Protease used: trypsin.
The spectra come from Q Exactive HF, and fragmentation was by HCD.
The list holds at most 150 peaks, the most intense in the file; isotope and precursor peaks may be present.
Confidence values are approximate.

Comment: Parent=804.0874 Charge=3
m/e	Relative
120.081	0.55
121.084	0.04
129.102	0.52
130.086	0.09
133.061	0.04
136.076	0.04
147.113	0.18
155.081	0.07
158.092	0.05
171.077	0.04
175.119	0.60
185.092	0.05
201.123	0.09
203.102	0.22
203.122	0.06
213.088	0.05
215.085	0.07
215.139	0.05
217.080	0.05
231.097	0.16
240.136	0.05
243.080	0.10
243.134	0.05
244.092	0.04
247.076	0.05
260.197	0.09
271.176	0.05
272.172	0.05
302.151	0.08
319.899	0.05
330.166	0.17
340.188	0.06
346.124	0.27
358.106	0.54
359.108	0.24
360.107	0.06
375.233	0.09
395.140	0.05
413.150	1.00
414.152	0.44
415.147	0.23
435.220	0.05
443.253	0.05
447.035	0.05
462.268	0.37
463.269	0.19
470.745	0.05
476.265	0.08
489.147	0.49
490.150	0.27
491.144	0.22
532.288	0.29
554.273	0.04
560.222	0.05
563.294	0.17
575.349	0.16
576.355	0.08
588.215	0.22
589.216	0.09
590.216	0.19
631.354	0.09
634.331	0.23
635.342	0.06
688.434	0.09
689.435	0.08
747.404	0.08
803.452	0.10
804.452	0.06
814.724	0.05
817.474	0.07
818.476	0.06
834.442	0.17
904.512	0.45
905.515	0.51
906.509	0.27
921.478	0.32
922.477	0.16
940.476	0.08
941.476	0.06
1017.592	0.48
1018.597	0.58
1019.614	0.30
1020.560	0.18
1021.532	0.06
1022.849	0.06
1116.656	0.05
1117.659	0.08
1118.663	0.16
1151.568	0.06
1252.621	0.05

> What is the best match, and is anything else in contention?
GSEKPLEQAFATMVSSLASGMIR, probability 99%

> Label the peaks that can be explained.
[(175.119, "y1"), (476.265, "y4"), (563.294, "y5"), (634.331, "y6"), (747.404, "y7"), (834.442, "y8"), (921.478, "y9"), (1020.560, "y10"), (1151.568, "y11"), (1252.621, "y12"), (435.220, "b8++"), (940.476, "b9"), (470.745, "b9++"), (158.092, "y1-NH3"), (271.176, "y2-NH3"), (302.151, "int(GMI)"), (340.188, "int(PLE)"), (120.081, "F immonium"), (121.084, "F immonium 13C"), (922.477, "y9 13C"), (941.476, "b9 13C")]

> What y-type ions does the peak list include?
y1, y4, y5, y6, y7, y8, y9, y10, y11 and y12.

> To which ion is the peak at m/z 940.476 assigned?
Identity of m/z 940.476: b9 - the first 9 residues (GSEKPLEQA), charge 1+.

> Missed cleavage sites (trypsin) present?
No, none.

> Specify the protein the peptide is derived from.
Phosphatidylinositol-3-phosphatase SAC1 (SACM1L, A0ABI8ALI2), residues 312 to 334.